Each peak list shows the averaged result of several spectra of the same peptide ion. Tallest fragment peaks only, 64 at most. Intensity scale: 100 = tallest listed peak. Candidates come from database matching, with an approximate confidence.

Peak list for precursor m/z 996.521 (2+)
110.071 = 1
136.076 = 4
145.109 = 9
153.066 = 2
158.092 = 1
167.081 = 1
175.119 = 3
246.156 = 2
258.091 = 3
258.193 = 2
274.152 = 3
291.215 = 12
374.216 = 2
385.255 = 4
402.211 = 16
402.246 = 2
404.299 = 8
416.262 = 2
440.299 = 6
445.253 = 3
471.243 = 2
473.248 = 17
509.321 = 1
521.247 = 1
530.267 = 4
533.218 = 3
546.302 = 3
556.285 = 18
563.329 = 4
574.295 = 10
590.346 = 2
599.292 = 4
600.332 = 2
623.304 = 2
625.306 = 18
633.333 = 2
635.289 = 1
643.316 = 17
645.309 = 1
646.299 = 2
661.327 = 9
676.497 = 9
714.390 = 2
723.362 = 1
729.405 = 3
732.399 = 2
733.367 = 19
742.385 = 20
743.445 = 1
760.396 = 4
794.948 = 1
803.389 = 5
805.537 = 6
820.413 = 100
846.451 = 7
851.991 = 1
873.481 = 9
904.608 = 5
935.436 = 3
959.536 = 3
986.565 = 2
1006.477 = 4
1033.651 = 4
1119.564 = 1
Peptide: (itraq4)-EQATSVLLADPC(cam)FQLR
How sure: almost certain, 99%
Lower-ranked matches: none found
Modifications: an iTRAQ 4-plex tag on the N-terminus and carbamidomethylation on C12 | Chemical formula: C84[13C]3H142N23[15N]O27S | Share of listed intensity explained: 66% | Bonds covered: 14 of 15 | Residues whose order the peaks leave open: Q14-L15
Ions assigned:
145.109 → intact tag
158.092 → y1-NH3
175.119 → y1
246.156 → a1
258.091 → int PC(cam)
274.152 → b1
374.216 → a2
402.211 → b2
416.262 → y3
445.253 → a3
473.248 → b3
533.218 → int PC(cam)FQ
546.302 → y4-NH3
556.285 → b4-H2O
563.329 → y4
574.295 → b4
633.333 → a5
643.316 → b5-H2O
646.299 → int PC(cam)FQL
661.327 → b5
723.362 → y5
732.399 → a6
742.385 → b6-H2O
760.396 → b6
803.389 → y6-NH3
820.413 → y6
873.481 → b7
935.436 → y7
986.565 → b8
1006.477 → y8
1119.564 → y9

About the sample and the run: Sample source (organism): Plasmodium falciparum. Frag. method: HCD.